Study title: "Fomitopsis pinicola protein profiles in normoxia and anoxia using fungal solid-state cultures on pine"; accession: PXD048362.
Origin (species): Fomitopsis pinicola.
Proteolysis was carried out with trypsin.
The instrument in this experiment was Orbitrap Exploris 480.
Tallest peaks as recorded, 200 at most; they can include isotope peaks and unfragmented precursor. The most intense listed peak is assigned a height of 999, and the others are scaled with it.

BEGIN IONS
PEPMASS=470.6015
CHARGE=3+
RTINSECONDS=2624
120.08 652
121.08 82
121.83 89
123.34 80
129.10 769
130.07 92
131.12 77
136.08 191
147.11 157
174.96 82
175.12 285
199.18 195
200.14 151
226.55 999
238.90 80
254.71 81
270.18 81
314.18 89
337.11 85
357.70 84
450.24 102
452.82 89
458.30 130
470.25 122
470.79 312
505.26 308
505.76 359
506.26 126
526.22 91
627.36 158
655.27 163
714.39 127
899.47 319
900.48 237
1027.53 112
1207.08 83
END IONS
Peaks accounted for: [(175.12, "y1"), (714.39, "y5"), (357.70, "y5²⁺"), (899.47, "y8"), (450.24, "y8²⁺"), (1027.53, "y9"), (627.36, "y11²⁺"), (270.18, "b3"), (505.26, "y9-H2O²⁺"), (505.76, "y9-NH3²⁺"), (129.10, "a2"), (120.08, "F immonium"), (136.08, "Y immonium"), (121.08, "F immonium+i"), (506.26, "y9-NH3²⁺+i")]
Best candidate: GVILQGGAYTFKR (very high)
Mods: none | Formula: C65H104N18O17 | Calculated mass: 1408.7827 Da | Intensity explained: 52% | Bonds covered: 6 of 12 | Neutral mass: 1408.783 Da